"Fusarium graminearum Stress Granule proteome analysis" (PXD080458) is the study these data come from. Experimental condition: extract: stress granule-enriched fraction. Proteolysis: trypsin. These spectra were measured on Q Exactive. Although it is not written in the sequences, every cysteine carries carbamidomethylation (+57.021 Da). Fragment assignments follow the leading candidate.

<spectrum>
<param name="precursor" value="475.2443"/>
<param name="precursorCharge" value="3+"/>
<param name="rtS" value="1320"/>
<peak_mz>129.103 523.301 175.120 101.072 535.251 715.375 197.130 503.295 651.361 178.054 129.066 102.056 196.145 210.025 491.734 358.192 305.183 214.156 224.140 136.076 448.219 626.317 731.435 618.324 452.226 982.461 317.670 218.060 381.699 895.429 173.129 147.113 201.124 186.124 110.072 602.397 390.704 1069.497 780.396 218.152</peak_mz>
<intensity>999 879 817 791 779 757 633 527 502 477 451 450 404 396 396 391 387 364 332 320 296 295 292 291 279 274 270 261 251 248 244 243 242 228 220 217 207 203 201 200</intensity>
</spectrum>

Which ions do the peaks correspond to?
101.072 a1 | 102.056 immonium E | 136.076 immonium Y | 173.129 int LS-CO | 175.120 y1 | 201.124 int LS | 214.156 a2 | 224.140 b2-H2O | 317.670 y5-NH3++ | 381.699 y6-H2O++ | 390.704 y6++ | 448.219 y7++ | 491.734 y8++ | 523.301 y4 | 535.251 y9++ | 626.317 b6-H2O | 651.361 y5 | 780.396 y6 | 895.429 y7 | 982.461 y8 | 1069.497 y9

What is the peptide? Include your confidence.
QLLSSDEQGYKR
Conf.: 99%
Other contenders: none

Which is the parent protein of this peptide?
Thiaminase-2/PQQC domain-containing protein (FUG_LOCUS18706, A0A2H3GPZ5, Gibberella zeae), residues 8 to 19.

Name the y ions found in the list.
y1, y4, y5, y6, y7, y8 and y9.

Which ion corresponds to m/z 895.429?
The ion at m/z 895.429 is y7, corresponding to the last 7 residues (DEQGYKR), charge 1+.

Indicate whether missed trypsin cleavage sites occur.
n = 1; after K11.